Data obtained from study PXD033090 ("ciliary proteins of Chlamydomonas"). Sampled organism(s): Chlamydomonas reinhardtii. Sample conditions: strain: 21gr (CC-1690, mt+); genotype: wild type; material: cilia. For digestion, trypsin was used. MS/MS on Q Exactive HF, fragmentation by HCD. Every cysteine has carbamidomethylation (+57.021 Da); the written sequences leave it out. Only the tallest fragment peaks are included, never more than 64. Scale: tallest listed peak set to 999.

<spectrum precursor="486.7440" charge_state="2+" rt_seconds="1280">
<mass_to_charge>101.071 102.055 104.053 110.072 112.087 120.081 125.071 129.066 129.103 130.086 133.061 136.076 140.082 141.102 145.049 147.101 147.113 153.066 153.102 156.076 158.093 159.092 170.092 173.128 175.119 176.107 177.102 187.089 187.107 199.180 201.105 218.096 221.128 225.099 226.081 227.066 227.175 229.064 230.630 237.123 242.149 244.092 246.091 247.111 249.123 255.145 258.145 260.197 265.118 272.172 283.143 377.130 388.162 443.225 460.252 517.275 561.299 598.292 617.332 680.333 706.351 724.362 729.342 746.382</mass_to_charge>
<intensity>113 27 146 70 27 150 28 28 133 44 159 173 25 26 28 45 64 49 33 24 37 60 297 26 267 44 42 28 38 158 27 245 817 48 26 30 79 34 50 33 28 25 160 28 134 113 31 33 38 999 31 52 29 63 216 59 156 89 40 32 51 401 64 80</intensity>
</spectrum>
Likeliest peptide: TFYTPSTR (near certain, 99%)
Calculated monoisotopic mass: 971.4712 Da
Ion assignments: 112.087 [immonium R-17] | 120.081 [immonium F] | 136.076 [immonium Y] | 158.093 [y1-17] | 175.119 [y1] | 221.128 [a2] | 230.630 [y4^2] | 249.123 [b2] | 443.225 [y4-17] | 460.252 [y4] | 561.299 [y5] | 706.351 [y6-18] | 724.362 [y6]